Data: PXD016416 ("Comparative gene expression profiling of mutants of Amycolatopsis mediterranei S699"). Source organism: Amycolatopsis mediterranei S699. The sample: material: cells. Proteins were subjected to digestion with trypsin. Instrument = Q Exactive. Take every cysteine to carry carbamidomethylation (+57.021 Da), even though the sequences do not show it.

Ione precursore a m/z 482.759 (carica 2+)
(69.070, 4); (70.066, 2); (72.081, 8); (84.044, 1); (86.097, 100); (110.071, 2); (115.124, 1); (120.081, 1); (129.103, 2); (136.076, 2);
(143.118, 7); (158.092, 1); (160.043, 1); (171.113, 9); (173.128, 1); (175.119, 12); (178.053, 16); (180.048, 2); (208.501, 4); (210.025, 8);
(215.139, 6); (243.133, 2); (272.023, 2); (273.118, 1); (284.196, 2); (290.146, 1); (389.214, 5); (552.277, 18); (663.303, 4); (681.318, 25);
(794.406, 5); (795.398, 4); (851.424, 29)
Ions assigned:
Imm-V 72.081
Imm-E-H2O 84.044
Imm-L/I 86.097
Imm-Y 136.076
a2 143.118
y1-NH3 158.092
b2 171.113
y1 175.119
IE-CO internal 215.139
IE internal 243.133
y2-NH3 273.118
b3 284.196
y2 290.146
y3 389.214
y4 552.277
y5-H2O 663.303
y5 681.318
y6 794.406
y7 851.424
ID: IGIEYVDR (prob. 99%)
PTMs: none
Elemental formula: C43H69N11O14
Theoretical neutral mass: 963.5025 Da
Share of listed intensity explained: 83%
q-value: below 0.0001
Protein: DUF885 domain-containing protein (RAM_15115, A0A9R0NVR3)
Location: 1263-1270
Neutral mass: 963.503 Da